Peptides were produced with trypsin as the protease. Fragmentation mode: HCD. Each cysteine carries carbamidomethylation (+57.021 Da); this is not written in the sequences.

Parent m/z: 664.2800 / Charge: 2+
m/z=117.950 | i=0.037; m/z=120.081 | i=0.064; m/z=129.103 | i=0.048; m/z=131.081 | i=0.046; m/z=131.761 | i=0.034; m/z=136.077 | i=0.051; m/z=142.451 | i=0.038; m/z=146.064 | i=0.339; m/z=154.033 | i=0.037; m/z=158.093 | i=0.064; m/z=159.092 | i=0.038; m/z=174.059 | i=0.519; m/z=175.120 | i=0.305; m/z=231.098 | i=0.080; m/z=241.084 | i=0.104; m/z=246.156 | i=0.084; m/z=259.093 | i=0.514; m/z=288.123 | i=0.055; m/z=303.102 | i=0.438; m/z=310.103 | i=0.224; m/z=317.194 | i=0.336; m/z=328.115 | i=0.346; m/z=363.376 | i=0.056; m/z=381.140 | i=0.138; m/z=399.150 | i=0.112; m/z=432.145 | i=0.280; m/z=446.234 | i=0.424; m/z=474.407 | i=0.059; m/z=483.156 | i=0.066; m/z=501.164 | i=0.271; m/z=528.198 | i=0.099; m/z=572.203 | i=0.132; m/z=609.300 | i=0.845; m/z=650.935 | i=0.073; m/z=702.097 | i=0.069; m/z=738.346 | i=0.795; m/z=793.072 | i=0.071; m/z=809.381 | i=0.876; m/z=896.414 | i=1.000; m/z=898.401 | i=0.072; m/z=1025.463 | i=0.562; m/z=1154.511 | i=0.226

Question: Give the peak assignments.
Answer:
896.414  y8+
809.381  y7+
609.300  y5+
738.346  y6+
1025.463  y9+
174.059  b1+
259.093  int EE
303.102  b2+
446.234  y4+
146.064  a1+
317.194  y3+
175.120  y1+
432.145  b3+
501.164  b4-H2O+
572.203  b5-H2O+
241.084  int EE-H2O
246.156  y2+
231.098  int EE-CO
158.093  y1-NH3+
136.077  imm. Y

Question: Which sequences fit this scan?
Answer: [+42.0106]-MEESAEYEAAR - secure

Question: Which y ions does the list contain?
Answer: y1, y2, y3, y4, y5, y6, y7, y8 and y9.

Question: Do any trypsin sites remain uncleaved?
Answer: There are none.

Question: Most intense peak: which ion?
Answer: The signal at m/z 896.414 is annotated y8+: the last 8 residues (SAEYEAAR), charge 1+.

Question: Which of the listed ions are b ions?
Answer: b1, b2 and b3.